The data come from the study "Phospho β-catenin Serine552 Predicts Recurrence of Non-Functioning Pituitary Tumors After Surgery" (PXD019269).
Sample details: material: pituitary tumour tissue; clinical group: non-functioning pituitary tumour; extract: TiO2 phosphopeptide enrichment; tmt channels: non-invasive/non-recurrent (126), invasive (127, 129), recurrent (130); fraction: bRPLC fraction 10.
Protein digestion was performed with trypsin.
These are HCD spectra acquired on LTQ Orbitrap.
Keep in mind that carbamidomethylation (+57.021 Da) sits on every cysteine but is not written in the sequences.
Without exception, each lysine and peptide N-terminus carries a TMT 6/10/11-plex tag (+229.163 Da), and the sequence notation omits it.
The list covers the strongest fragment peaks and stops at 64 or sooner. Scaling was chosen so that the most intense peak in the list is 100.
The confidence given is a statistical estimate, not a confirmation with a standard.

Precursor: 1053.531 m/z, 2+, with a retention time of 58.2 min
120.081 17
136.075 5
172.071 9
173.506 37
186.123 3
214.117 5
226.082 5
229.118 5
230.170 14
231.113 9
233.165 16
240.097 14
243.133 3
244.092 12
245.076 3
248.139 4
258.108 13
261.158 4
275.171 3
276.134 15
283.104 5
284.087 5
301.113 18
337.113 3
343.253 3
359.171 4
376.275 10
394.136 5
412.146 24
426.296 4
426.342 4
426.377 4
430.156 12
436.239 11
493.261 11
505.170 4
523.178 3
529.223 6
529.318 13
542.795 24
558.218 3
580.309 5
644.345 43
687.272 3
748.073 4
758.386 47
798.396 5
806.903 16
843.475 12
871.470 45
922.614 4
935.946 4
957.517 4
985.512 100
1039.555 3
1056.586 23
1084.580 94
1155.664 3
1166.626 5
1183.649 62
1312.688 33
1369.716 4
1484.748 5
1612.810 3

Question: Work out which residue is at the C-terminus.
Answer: Serine [S].

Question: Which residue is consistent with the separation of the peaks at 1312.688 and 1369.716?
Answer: A residue mass of 57.021, that of glycine (G), matches the observed gap of 57.028.

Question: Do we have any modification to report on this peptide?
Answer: The answer is no.

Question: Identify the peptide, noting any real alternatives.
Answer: LGEDNINVVEGNEQFIS
ID confidence: 99%
Next best: none

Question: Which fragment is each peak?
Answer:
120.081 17 F immonium
136.075 5 unassigned
172.071 9 internal GN
173.506 37 unassigned
186.123 3 internal NV-CO
214.117 5 internal NV
226.082 5 internal NE-H2O
229.118 5 internal VE
230.170 14 intact tag
231.113 9 unassigned
233.165 16 internal FI-CO
240.097 14 internal EQ-H2O
243.133 3 unassigned
244.092 12 internal NE
245.076 3 internal ED
248.139 4 internal QF-CO
258.108 13 internal EQ
261.158 4 internal FI
275.171 3 unassigned
276.134 15 internal QF
283.104 5 internal EGN-H2O
284.087 5 unassigned
301.113 18 internal EGN
337.113 3 unassigned
343.253 3 b1
359.171 4 unassigned
376.275 10 unassigned
394.136 5 unassigned
412.146 24 unassigned
426.296 4 unassigned
426.342 4 unassigned
426.377 4 unassigned
430.156 12 internal EGNE
436.239 11 unassigned
493.261 11 unassigned
505.170 4 unassigned
523.178 3 unassigned
529.223 6 unassigned
529.318 13 b3
542.795 24 unassigned
558.218 3 unassigned
580.309 5 unassigned
644.345 43 b4
687.272 3 unassigned
748.073 4 unassigned
758.386 47 b5
798.396 5 unassigned
806.903 16 unassigned
843.475 12 a6
871.470 45 b6
922.614 4 unassigned
935.946 4 unassigned
957.517 4 a7
985.512 100 b7
1039.555 3 unassigned
1056.586 23 a8
1084.580 94 b8
1155.664 3 unassigned
1166.626 5 b9-NH3
1183.649 62 b9
1312.688 33 b10
1369.716 4 b11
1484.748 5 unassigned
1612.810 3 b13

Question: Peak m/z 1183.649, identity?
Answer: Ion b9 is the peak at m/z 1183.649: the first 9 residues (LGEDNINVV), charge 1+.

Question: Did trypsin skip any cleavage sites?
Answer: None were missed.

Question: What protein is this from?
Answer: Serine protease 1 (PRSS1, P00760, Bos taurus), residues 73 to 89.